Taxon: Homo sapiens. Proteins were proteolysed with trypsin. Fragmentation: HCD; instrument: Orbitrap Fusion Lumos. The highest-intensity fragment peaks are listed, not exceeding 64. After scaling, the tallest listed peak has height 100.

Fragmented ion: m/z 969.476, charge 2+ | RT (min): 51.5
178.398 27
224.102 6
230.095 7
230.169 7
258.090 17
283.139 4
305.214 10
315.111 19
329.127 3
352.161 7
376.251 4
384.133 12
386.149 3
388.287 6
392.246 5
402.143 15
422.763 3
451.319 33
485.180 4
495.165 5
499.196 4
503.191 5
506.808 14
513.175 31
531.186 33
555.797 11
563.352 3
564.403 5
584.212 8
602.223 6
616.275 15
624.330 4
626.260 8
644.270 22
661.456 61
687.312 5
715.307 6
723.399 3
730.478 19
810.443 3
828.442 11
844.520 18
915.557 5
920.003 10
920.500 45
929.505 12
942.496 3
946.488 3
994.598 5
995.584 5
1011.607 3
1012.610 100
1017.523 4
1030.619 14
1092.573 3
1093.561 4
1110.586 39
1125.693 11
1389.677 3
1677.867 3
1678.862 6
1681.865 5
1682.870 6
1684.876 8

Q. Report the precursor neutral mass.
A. With 1.00728 as the proton mass, (m/z − 1.00728) × 2 = 1936.937 Da.

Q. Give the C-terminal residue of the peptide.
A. K (lysine).

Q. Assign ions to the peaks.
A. 451.319 -> y1 | 564.403 -> y2 | 661.456 -> y3 | 942.496 -> y5 | 1110.586 -> y7 | 555.797 -> y7(2+) | 499.196 -> b5 | 730.478 -> y4-H3PO4 | 810.443 -> y4-H2O | 844.520 -> y5-H3PO4 | 915.557 -> y6-H3PO4 | 1012.610 -> y7-H3PO4 | 1092.573 -> y7-H2O | 1093.561 -> y7-NH3 | 506.808 -> y7-H3PO4(2+) | 1125.693 -> y8-H3PO4 | 563.352 -> y8-H3PO4(2+) | 230.095 -> PC[Carbamidomethyl]-CO internal | 258.090 -> PC[Carbamidomethyl] internal | 283.139 -> PAN internal | 315.111 -> PC[Carbamidomethyl]G internal | 329.127 -> APC[Carbamidomethyl] internal | 386.149 -> APC[Carbamidomethyl]G internal | 402.143 -> PC[Carbamidomethyl]GS internal | 531.186 -> PC[Carbamidomethyl]GSE internal | 644.270 -> PC[Carbamidomethyl]GSEL internal | 305.214 -> intact tag

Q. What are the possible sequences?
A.
* [Acetyl]-AAPC[Carbamidomethyl]GSELPANS[Phospho]PLK[TMTpro] | firm, 99%

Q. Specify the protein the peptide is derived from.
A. Myb/SANT-like DNA-binding domain-containing protein 2 (MSANTD2, Q6P1R3), residues 2 to 16.

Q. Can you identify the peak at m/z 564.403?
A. The ion at m/z 564.403 is y2, corresponding to the last 2 residues (LK), charge 1+.

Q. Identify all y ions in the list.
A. y1, y2, y3, y5 and y7.